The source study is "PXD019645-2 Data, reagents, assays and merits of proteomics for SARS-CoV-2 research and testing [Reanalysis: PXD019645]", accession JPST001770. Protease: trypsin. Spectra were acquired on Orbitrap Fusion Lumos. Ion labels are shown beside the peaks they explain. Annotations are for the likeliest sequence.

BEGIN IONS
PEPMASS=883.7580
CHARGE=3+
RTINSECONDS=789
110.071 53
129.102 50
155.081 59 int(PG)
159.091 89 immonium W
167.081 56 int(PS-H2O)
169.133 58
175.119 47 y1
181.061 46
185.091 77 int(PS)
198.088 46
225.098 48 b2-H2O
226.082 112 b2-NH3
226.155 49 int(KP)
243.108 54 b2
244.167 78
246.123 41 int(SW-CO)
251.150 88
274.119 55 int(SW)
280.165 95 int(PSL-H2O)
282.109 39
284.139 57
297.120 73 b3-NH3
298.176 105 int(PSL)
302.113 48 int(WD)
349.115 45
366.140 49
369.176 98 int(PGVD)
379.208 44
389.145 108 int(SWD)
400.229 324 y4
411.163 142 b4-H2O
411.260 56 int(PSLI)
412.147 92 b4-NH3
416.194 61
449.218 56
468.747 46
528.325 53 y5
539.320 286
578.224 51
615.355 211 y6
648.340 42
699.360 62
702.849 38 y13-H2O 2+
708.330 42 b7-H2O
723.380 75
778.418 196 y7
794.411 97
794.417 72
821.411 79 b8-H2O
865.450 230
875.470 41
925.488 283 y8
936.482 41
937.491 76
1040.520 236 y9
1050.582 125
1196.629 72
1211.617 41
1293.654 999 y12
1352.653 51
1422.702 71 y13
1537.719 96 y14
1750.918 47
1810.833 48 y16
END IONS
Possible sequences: {"QNADPSLISWDEPGVDFYSKPAGR": "almost certain, 99%"}
Modifications: none; Molecular formula: C118H173N31O39; Error: +0.6 ppm; Share of listed intensity explained: 65%; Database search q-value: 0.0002; Order not shown by the fragments: Q1-N2, A3-I8, S9-W10, P13-V15, P21-G23